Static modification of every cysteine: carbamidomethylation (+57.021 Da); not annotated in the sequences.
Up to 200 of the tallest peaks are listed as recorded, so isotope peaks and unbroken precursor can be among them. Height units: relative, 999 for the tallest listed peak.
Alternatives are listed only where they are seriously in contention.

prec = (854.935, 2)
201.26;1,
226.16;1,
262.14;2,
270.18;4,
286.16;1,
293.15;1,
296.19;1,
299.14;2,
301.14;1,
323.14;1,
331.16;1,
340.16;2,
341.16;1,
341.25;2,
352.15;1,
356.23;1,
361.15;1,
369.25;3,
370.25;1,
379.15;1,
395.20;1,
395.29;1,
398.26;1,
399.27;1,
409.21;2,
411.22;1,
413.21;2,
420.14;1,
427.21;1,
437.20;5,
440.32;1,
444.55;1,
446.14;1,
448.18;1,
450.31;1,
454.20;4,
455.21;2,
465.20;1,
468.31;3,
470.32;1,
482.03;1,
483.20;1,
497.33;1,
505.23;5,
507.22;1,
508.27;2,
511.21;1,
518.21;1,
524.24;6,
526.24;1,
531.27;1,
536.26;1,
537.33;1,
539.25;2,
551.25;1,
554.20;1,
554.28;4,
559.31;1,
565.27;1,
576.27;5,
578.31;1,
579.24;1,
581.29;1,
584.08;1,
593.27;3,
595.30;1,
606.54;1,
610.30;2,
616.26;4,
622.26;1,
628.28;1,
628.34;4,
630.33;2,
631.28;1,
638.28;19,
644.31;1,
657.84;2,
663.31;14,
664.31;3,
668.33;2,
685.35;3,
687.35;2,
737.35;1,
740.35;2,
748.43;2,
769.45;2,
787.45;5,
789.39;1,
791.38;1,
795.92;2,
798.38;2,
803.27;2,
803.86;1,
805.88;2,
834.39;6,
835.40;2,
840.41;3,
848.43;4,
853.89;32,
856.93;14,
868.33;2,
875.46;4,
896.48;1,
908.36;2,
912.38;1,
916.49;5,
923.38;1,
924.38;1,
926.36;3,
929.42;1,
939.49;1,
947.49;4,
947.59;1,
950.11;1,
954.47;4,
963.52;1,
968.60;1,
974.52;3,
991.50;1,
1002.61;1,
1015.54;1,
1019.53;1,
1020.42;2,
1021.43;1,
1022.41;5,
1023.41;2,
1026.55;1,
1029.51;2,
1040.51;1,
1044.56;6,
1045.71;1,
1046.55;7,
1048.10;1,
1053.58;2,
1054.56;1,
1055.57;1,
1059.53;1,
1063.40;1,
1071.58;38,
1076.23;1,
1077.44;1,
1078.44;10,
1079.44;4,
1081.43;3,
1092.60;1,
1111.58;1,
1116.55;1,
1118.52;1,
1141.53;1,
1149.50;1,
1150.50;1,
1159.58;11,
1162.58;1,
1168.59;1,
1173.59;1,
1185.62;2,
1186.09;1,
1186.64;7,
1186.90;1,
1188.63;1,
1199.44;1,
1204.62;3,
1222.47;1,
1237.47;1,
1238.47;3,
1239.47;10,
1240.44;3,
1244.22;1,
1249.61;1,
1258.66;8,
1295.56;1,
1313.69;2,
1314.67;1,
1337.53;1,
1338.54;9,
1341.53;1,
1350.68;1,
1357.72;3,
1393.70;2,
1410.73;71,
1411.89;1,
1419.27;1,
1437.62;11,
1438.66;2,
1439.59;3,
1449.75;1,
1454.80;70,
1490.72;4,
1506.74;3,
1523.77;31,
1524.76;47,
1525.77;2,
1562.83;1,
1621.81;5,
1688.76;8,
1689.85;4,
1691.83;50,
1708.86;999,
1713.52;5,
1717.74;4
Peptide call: SPNPQNPVIVSAGWDK
ID confidence: 90%
PTMs: none
Molecular formula: C76H117N21O24
Monoisotopic mass: 1707.8580 Da
Bond coverage: 12 of 15
From protein: Guanine nucleotide-binding protein subunit beta-like protein (PDIGIT_LOCUS3301, A0A9W4U5K9)
Residues: 157-172
Neutral mass: 1707.855 Da
Residues whose order the peaks leave open: P4-Q5, G13-W14, D15-K16
Identified fragments: 262.14 [y_2 +DK], 505.23 [y_4 +GW], 576.27 [y_5 +A], 663.31 [y_6 +S], 875.46 [y_8 +IV], 974.52 [y_9 +V], 1071.58 [y_10 +P], 1185.62 [y_11 +N], 1410.73 [y_13 +PQ], 1524.76 [y_14 +N], 1621.81 [y_15 +P], 524.24 [b_5], 638.28 [b_6 +N], 947.49 [b_9 +PVI], 1046.55 [b_10 +V], 1204.62 [b_12 +SA], 1168.59 [y_11-NH3], 1393.70 [y_13-NH3], 507.22 [b_5-NH3], 1116.55 [b_11-NH3], 1708.86 [prec], 664.31 [y_6 M+1], 1525.77 [y_14 M+1]

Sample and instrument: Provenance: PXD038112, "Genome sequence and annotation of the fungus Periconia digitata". Sample: Periconia digitata. The sample: strain: Y3 (CNCM I-4278); material: mycelium. The peptides result from digestion with trypsin. Instrument: timsTOF Pro.